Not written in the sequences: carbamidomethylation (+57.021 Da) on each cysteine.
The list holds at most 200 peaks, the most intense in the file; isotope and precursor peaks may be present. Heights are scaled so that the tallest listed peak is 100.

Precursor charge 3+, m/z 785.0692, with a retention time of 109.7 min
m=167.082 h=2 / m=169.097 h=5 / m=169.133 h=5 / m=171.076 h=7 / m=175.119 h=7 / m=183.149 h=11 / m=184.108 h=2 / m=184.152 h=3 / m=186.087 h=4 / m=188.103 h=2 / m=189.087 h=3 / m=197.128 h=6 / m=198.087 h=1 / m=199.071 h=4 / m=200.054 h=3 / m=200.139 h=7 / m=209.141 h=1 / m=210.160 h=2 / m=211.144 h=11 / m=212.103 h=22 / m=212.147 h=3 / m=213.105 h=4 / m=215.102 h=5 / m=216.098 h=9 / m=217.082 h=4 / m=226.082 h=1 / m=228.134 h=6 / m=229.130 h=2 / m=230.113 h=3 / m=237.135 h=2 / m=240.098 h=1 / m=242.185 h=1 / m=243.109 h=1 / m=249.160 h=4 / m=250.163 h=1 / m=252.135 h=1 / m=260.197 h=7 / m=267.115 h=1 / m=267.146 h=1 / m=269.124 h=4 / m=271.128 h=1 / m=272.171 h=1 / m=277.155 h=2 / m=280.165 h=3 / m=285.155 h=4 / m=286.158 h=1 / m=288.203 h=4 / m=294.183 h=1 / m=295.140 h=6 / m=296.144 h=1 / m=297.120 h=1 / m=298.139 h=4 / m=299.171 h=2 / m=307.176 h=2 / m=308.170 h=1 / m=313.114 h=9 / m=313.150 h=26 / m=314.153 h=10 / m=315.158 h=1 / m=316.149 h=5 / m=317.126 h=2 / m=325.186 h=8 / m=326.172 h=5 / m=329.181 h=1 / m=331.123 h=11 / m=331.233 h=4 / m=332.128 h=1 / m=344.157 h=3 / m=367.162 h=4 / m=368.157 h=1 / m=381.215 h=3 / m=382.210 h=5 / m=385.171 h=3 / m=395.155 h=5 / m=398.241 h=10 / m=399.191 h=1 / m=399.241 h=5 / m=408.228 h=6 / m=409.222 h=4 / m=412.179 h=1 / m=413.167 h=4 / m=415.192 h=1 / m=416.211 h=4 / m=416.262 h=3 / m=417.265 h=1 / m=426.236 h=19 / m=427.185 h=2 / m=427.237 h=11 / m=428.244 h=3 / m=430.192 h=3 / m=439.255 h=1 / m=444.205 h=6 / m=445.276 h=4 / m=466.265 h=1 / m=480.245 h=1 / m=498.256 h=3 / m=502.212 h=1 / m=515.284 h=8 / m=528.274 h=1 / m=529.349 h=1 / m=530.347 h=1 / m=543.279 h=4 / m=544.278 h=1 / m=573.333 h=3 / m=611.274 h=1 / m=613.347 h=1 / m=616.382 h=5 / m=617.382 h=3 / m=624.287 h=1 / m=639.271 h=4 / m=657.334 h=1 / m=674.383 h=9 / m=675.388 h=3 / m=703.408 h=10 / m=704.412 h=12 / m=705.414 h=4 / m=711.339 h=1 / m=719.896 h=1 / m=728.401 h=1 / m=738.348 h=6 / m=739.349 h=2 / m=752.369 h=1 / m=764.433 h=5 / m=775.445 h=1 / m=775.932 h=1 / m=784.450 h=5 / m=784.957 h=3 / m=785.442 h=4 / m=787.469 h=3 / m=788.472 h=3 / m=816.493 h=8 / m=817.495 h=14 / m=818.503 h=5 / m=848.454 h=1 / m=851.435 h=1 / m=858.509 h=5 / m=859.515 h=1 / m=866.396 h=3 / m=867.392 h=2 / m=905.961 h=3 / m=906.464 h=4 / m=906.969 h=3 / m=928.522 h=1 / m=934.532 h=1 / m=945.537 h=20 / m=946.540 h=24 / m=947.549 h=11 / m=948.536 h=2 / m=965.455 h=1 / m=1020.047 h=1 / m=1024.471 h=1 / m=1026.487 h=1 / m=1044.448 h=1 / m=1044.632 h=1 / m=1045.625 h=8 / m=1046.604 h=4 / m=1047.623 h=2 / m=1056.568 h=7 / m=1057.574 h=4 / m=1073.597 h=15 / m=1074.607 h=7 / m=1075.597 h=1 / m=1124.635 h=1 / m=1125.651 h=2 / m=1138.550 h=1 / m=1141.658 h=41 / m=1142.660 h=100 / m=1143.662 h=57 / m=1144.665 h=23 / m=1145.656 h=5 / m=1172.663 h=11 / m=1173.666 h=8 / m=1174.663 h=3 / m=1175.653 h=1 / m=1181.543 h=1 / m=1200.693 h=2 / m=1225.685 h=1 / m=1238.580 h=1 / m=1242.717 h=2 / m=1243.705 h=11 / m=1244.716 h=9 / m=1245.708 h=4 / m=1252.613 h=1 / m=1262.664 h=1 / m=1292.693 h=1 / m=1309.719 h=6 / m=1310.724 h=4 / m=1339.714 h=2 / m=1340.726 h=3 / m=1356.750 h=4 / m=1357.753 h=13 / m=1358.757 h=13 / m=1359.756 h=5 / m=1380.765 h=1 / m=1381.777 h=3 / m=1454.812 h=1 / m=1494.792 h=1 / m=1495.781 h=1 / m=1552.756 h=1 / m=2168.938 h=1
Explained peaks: 260.197 = y2+, 331.233 = y3+, 445.276 = y4+, 573.333 = y5+, 674.383 = y6+, 787.469 = y7+, 858.509 = y8+, 945.537 = y9+, 1073.597 = y10+, 1172.663 = y11+, 1309.719 = y12+, 1380.765 = y13+, 1494.792 = y14+, 905.961 = y17++, 215.102 = b2+, 316.149 = b3+, 430.192 = b4+, 543.279 = b5+, 1181.543 = b11+, 242.185 = y2-H2O+, 329.181 = y6-NH3++, 1056.568 = y10-NH3+, 1292.693 = y12-NH3+, 298.139 = b3-H2O+, 412.179 = b4-H2O+, 413.167 = b4-NH3+, 711.339 = b7-NH3+, 515.284 = a5+, 544.278 = b5+ isotope, 675.388 = y6+ isotope, 788.472 = y7+ isotope, 859.515 = y8+ isotope, 906.464 = y17++ isotope, 906.969 = y17++ 2nd isotope, 946.540 = y9+ isotope, 947.549 = y9+ 2nd isotope, 1057.574 = y10-NH3+ isotope, 1074.607 = y10+ isotope, 1173.666 = y11+ isotope, 1174.663 = y11+ 2nd isotope, 1310.724 = y12+ isotope
Best match: VN(deam)TNINAMNAHVQSALTQNALK (98%)
Modified residues: deamidation on N2
Theoretical neutral mass: 2352.1856 Da
Bonds covered: 17 of 21
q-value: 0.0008
Organism: Helicobacter pylori
Precursor neutral mass: 2352.186 Da
Order taken from the database: V1-N2, N6-M8, L21-K22

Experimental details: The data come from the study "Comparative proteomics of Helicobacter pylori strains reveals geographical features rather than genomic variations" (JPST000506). Conditions of this sample: organism: Helicobacter pylori. The proteins underwent trypsin digestion.